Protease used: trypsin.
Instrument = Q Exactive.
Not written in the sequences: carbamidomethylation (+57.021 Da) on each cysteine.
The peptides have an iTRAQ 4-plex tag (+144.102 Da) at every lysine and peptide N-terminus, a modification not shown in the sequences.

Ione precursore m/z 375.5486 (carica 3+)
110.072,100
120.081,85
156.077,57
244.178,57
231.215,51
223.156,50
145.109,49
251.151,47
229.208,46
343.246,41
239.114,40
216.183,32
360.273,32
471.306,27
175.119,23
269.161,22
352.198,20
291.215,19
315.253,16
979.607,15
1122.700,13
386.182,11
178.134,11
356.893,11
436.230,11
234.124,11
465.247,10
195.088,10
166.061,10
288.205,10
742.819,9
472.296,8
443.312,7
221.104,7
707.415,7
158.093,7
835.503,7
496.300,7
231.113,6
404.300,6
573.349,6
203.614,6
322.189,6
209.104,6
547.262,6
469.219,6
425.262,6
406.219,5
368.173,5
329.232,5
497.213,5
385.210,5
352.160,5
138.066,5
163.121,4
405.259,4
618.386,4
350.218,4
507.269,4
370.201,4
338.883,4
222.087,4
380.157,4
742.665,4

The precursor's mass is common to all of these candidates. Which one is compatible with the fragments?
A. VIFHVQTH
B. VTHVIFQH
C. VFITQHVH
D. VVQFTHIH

Choice D (VVQFTHIH).

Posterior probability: 0.99
Assigned peaks:
110.072,imm H
120.081,imm F
138.066,y1-H2O+
145.109,tag ion
156.077,y1+
203.614,y3++
216.183,a1+
221.104,int(TH-H2O)
239.114,int(TH)
244.178,b1+
251.151,y2-H2O+
269.161,y2+
315.253,a2+
343.246,b2+
352.198,int(THI)
368.173,int(FTH-H2O)
386.182,int(FTH)
406.219,y3+
443.312,a3+
471.306,b3+
507.269,y4+